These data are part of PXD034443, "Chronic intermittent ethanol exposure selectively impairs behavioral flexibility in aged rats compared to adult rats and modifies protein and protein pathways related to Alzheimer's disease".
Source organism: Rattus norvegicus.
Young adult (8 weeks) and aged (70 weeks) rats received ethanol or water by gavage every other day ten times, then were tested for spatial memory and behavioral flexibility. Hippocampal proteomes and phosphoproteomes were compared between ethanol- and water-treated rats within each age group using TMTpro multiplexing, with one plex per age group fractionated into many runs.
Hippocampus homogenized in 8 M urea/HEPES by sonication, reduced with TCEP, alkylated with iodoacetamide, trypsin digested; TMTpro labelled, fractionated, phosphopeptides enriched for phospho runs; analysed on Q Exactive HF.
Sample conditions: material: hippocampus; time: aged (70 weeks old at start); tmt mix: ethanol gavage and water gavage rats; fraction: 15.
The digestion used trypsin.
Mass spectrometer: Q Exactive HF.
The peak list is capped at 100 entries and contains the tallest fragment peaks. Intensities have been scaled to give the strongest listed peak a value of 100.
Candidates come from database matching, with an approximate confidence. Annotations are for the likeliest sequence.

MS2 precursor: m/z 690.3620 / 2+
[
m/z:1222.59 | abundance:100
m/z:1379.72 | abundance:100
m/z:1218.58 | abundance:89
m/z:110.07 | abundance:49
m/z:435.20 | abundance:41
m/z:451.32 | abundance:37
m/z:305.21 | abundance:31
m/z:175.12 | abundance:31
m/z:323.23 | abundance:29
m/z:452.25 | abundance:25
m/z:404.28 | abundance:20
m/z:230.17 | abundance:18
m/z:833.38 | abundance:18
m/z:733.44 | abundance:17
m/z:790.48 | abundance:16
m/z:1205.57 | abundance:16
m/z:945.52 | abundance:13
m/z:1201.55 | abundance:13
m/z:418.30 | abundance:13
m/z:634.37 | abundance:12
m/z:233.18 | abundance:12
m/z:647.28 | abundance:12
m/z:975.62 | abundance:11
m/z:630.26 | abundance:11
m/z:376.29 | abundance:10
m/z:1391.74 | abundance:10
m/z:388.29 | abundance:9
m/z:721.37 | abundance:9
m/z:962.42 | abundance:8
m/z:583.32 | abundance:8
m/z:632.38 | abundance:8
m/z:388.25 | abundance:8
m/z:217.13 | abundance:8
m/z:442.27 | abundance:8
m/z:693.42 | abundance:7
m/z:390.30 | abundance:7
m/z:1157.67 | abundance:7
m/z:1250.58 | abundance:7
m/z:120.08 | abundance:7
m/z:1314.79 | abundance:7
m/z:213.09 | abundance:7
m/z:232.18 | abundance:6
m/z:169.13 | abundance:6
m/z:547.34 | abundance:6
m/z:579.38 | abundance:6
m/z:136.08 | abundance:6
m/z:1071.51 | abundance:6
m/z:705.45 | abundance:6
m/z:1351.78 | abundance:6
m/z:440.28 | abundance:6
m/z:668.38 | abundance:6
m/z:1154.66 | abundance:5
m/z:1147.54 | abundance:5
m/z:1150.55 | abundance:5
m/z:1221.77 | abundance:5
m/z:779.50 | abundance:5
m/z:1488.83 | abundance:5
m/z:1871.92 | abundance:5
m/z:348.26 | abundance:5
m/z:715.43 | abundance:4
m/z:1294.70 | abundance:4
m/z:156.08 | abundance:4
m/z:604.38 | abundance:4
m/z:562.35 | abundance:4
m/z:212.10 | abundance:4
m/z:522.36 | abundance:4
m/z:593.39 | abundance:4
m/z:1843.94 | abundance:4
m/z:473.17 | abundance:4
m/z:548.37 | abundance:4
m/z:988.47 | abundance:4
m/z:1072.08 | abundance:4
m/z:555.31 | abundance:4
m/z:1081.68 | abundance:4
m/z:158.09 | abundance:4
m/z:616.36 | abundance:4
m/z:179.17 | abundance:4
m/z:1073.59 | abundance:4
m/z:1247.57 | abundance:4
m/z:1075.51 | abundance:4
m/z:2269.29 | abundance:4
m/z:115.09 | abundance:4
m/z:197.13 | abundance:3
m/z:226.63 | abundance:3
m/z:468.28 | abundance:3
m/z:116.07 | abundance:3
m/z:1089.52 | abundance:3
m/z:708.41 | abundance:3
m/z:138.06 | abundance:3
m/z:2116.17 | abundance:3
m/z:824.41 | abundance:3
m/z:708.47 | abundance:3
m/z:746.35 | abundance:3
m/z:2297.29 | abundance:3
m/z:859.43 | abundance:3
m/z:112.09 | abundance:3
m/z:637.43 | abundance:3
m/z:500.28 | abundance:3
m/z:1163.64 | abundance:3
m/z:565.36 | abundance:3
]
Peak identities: 175.12 y1 +R, 435.20 y3 +ME, 647.28 y5 +PD, 746.35 y6 +V, 833.38 y7 +S, 962.42 y8 +E, 418.30 b1 +[+304.2071]-L, 547.34 b2 +E, 634.37 b3 +S, 733.44 b4 +V, 945.52 b6 +PD, 158.09 y1-NH3, 630.26 y5-NH3, 616.36 b3-H2O, 715.43 b4-H2O, 390.30 a1, 705.45 a4, 1379.72 parent, 112.09 imm(R-NH3), 305.21 tag ion
Top candidate: [+304.2071]-LESVPDMER
Estimated confidence: confident
Alternatives: none close
Modifications: a TMTpro tag on the N-terminus
Molecular formula: C52[13C]7H99N13[15N]2O20S
Precursor error: +0.5 ppm
Matched intensity: 31%
Backbone bonds with an ion: 6 of 8
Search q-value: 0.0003
Organism: Rattus norvegicus
Observed mass: 1378.709 Da
Residues whose order the peaks leave open: P5-D6, M7-E8